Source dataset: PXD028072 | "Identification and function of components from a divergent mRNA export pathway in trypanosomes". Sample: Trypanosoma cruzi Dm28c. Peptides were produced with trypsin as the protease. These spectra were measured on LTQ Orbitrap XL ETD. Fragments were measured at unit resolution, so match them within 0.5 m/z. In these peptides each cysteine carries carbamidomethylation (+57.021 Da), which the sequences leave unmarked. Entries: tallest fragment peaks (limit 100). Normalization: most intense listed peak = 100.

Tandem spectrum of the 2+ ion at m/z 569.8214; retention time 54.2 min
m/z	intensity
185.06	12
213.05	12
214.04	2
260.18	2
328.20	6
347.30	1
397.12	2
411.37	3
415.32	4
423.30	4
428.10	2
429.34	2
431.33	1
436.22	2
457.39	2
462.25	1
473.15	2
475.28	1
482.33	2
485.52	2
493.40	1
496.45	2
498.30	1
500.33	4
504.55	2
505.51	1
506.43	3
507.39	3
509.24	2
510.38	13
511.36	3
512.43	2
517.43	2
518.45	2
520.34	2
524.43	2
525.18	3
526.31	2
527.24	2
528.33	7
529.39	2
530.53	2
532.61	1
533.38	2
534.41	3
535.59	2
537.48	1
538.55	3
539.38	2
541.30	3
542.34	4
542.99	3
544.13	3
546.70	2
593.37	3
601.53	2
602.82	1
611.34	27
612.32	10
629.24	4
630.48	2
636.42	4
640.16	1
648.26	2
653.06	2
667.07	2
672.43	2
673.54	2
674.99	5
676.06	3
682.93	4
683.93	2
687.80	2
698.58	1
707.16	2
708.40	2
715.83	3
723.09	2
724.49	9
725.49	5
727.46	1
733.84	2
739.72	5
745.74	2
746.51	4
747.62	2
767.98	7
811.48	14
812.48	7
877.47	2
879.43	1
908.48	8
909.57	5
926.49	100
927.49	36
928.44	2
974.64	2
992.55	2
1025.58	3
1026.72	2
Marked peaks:
- y_2 +LK, 260.18
- y_3 +Y, 423.30
- y_4 +S, 510.38
- y_5 +T, 611.34
- y_6 +L, 724.49
- y_7 +S, 811.48
- y_8 +D, 926.49
- y_9 +V, 1025.58
- b_2 +LV, 213.05
- b_3 +D, 328.20
- b_4 +S, 415.32
- b_5 +L, 528.33
- b_9, 992.55
- y_5-H2O, 593.37
- y_8-H2O, 908.48
- a_2, 185.06
- a_5, 500.33
- y_4 isotope, 511.36
- b_5 isotope, 529.39
- y_5 isotope, 612.32
- y_6 isotope, 725.49
- y_7 isotope, 812.48
- y_8 isotope, 927.49
- y_9 isotope, 1026.72
Top candidate: LVDSLTSYLK 99%
Elemental formula: C52H87N11O17; Monoisotopic mass: 1137.6281 Da; Precursor mass error: +0.1 ppm; Share of listed intensity explained: 63%; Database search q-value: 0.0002; Measured neutral mass: 1137.628 Da; Order not shown by the fragments: none